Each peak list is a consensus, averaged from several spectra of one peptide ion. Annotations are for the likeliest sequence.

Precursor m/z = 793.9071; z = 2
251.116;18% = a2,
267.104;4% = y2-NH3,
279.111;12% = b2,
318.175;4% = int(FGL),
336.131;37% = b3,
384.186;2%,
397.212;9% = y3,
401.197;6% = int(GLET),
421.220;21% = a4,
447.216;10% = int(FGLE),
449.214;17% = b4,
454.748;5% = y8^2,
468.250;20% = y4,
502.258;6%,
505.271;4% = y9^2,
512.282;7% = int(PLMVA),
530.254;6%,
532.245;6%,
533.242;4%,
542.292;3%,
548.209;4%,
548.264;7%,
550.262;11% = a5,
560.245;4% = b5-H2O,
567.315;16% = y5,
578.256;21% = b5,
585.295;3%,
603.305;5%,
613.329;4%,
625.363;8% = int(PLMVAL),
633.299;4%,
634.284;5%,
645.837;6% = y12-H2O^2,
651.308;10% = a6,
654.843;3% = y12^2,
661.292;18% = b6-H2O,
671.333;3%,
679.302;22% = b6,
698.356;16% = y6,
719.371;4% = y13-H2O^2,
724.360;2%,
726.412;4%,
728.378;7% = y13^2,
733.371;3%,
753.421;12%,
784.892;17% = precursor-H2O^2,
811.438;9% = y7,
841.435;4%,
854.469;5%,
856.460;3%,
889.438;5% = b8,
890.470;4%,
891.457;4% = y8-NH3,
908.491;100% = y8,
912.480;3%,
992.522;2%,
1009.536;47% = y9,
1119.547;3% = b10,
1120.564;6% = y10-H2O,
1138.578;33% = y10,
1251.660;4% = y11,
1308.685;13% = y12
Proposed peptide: MFGLETPLMVALQH
Certainty: 0.99
Next best: none close
Mods: none
Chemical formula: C72H115N17O19S2
Theoretical neutral mass: 1585.7997 Da
Matched intensity: 84%
Protein: 17.5 kDa class II heat shock protein (P24631)
Organism: Zea mays
Order taken from the database: L12-H14

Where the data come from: This sample is of Zea mays origin. The method of fragmentation was CID.